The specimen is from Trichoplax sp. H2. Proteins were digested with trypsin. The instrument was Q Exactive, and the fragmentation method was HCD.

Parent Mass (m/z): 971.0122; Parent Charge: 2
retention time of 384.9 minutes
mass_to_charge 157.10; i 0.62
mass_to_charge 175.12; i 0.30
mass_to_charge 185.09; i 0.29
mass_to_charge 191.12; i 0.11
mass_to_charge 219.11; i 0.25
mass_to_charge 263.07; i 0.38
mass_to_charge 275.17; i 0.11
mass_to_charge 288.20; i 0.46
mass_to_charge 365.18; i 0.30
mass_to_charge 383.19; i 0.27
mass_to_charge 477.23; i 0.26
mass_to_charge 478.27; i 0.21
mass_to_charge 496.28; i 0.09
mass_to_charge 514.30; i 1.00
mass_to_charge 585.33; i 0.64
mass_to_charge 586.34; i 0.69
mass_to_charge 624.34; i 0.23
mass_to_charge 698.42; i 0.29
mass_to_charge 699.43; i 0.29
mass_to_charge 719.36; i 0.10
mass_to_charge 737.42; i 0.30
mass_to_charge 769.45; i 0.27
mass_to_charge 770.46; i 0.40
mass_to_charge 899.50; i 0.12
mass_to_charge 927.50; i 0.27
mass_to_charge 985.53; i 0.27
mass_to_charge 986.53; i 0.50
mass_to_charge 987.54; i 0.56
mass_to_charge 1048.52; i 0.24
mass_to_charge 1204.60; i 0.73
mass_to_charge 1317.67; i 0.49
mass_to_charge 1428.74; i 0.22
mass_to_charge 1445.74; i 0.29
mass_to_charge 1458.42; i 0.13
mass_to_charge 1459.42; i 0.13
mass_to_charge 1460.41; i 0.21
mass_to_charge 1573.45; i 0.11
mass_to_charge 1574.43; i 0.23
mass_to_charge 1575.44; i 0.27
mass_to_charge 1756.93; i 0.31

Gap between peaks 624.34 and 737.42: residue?
Gap 113.08: leucine or isoleucine (L/I), residue mass 113.08.

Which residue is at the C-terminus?
K = lysine.

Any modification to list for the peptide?
No, none to report.

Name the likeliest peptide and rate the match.
SPPTIQLGVESILESDQK
Assignment confidence: 99%

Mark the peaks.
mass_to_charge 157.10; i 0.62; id a2
mass_to_charge 175.12; i 0.30; id ?
mass_to_charge 185.09; i 0.29; id b2
mass_to_charge 191.12; i 0.11; id ?
mass_to_charge 219.11; i 0.25; id ?
mass_to_charge 263.07; i 0.38; id ?
mass_to_charge 275.17; i 0.11; id y2
mass_to_charge 288.20; i 0.46; id ?
mass_to_charge 365.18; i 0.30; id b4-H2O
mass_to_charge 383.19; i 0.27; id b4
mass_to_charge 477.23; i 0.26; id y4
mass_to_charge 478.27; i 0.21; id b5-H2O
mass_to_charge 496.28; i 0.09; id b5
mass_to_charge 514.30; i 1.00; id ?
mass_to_charge 585.33; i 0.64; id ?
mass_to_charge 586.34; i 0.69; id ?
mass_to_charge 624.34; i 0.23; id b6
mass_to_charge 698.42; i 0.29; id ?
mass_to_charge 699.43; i 0.29; id ?
mass_to_charge 719.36; i 0.10; id y6
mass_to_charge 737.42; i 0.30; id b7
mass_to_charge 769.45; i 0.27; id ?
mass_to_charge 770.46; i 0.40; id ?
mass_to_charge 899.50; i 0.12; id ?
mass_to_charge 927.50; i 0.27; id y17++
mass_to_charge 985.53; i 0.27; id ?
mass_to_charge 986.53; i 0.50; id ?
mass_to_charge 987.54; i 0.56; id ?
mass_to_charge 1048.52; i 0.24; id y9
mass_to_charge 1204.60; i 0.73; id y11
mass_to_charge 1317.67; i 0.49; id y12
mass_to_charge 1428.74; i 0.22; id ?
mass_to_charge 1445.74; i 0.29; id y13
mass_to_charge 1458.42; i 0.13; id ?
mass_to_charge 1459.42; i 0.13; id ?
mass_to_charge 1460.41; i 0.21; id ?
mass_to_charge 1573.45; i 0.11; id ?
mass_to_charge 1574.43; i 0.23; id ?
mass_to_charge 1575.44; i 0.27; id ?
mass_to_charge 1756.93; i 0.31; id y16

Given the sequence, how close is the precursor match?
m/z (calc) = 971.0124; error = -0.2 ppm.